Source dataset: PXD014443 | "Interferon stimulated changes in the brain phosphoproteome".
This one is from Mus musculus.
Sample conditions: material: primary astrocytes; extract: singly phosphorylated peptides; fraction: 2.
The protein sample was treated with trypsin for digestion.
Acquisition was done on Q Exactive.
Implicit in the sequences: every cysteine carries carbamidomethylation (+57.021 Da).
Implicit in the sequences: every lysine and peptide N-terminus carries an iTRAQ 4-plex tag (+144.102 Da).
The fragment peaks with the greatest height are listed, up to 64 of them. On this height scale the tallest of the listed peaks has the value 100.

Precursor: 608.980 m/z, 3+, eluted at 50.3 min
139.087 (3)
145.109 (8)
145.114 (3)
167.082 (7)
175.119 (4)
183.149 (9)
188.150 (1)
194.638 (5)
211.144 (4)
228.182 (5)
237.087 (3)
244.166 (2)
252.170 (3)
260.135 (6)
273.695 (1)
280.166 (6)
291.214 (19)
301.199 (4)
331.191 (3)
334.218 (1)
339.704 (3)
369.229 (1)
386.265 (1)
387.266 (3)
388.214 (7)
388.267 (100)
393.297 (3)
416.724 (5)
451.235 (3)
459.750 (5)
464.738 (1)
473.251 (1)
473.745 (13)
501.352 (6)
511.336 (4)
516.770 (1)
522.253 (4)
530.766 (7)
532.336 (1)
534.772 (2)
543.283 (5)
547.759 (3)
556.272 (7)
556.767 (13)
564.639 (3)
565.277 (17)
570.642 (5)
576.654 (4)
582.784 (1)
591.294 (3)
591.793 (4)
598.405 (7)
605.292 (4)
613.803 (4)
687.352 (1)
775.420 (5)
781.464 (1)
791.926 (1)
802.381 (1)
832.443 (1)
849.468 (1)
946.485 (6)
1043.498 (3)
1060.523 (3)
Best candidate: DKENGNNS[Phospho]PLPK
Match probability: 99%
Modifications: phosphorylation on S8 | Elemental formula: C66[13C]9H126N20[15N]3O27P | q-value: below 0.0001 | Observed mass: 1823.918 Da | Residues the ladder does not order: none
Ions assigned: y2 at 388.267; y1 at 291.214; b8-H3PO4^2+ at 565.277; b6^2+ at 473.745; internal-PL-CO at 183.149; whole tag at 145.109; b4^2+ at 388.214; y4 at 598.405; b7^2+ at 530.766; b6 at 946.485; y3 at 501.352; b1 at 260.135; y2^2+ at 194.638; b5^2+ at 416.724; b4 at 775.420; internal-PL at 211.144; b7-NH3^2+ at 522.253; b9-H3PO4^2+ at 613.803; b7 at 1060.523; b3^2+ at 331.191; b7-NH3 at 1043.498; b5 at 832.443; y6-H3PO4 at 781.464; b6-H2O^2+ at 464.738; y9^2+ at 582.784; b2 at 532.336; y5-H3PO4^2+ at 334.218